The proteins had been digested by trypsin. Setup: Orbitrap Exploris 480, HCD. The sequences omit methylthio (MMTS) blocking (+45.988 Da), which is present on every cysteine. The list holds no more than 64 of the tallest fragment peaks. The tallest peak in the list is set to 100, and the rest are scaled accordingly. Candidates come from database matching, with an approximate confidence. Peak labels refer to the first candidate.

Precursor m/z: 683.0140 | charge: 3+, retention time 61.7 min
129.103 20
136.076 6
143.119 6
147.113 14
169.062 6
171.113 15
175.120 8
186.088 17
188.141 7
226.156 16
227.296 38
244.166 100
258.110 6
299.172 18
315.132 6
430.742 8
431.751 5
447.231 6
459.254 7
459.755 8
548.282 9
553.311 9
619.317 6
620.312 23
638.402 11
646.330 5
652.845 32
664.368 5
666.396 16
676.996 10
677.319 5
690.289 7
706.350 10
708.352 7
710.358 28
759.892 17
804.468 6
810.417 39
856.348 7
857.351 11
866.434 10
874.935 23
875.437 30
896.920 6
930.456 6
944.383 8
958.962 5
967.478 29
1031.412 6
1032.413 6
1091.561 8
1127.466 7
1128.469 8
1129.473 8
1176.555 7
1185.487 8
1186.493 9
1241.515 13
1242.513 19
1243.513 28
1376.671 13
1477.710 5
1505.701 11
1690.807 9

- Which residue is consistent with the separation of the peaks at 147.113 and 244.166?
  They sit 97.053 apart, and that matches proline (P) (residue mass 97.053).

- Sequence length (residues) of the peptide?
  It contains 19 residues.

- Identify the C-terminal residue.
  Lysine, i.e. K.

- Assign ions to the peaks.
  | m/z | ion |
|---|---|
| 147.113 | y1 |
| 244.166 | y2 |
| 664.368 | y6 |
| 1091.561 | y10 |
| 652.845 | y12++ |
| 710.358 | y13++ |
| 759.892 | y14++ |
| 810.417 | y15++ |
| 874.935 | y16++ |
| 967.478 | y18++ |
| 171.113 | b2 |
| 299.172 | b3 |
| 129.103 | y1-H2O |
| 226.156 | y2-H2O |
| 930.456 | y17-NH3++ |
| 958.962 | y18-NH3++ |
| 143.119 | a2 |
| 186.088 | GQ internal |
| 258.110 | QE internal |
| 315.132 | GQE internal |
| 136.076 | immonium Y |
| 875.437 | y16++ M+1 |

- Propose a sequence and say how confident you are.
  LGQETVDGRPAMQSYGLPK
Certainty: 0.99

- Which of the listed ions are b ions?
  b2 and b3.

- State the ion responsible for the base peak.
  The peak at m/z 244.166 is assigned to y2, which represents the last 2 residues (PK), charge 1+.